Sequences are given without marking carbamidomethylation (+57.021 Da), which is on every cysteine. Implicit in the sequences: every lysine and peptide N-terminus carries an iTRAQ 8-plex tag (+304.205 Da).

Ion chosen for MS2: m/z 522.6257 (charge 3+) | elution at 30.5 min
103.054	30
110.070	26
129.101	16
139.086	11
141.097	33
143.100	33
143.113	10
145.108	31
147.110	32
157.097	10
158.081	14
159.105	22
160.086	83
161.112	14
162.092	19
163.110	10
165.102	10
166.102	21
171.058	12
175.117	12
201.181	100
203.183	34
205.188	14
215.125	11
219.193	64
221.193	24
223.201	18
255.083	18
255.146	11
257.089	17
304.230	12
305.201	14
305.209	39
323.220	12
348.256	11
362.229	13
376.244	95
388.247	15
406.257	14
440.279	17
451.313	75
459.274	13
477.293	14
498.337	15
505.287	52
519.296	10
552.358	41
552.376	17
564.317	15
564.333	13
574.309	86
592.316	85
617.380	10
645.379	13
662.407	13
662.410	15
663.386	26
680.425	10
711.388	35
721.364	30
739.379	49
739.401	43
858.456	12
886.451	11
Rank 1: AESFFQTK
Posterior probability: 99%
Chemical formula: C58[13C]14H112N16[15N]2O20 | Monoisotopic mass: 1564.8711 Da | Precursor mass error: -10.1 ppm | Protein's organism: Mus musculus | Order not fixed by the main ion series: none
Peaks accounted for: 376.244: b1, 574.309: b3-H2O, 592.316: b3, 451.313: y1, 505.287: b2, 739.379: b4, 552.358: y2, 305.209: tag ion, 711.388: a4, 721.364: b4-H2O, 663.386: y3-NH3, 662.410: y3-H2O, 477.293: a2, 564.333: a3, 858.456: a5, 348.256: a1, 886.451: b5, 680.425: y3

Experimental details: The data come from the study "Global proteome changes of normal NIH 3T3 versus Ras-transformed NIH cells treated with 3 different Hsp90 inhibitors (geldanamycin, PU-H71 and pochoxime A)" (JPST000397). The sample material stems from Mus musculus. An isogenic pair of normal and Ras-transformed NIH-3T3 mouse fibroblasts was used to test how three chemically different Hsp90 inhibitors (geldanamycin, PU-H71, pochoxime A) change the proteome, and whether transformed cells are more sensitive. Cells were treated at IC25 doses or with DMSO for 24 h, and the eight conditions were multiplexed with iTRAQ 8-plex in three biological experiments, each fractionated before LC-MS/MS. For digestion, trypsin was used. MS used: TripleTOF 5600.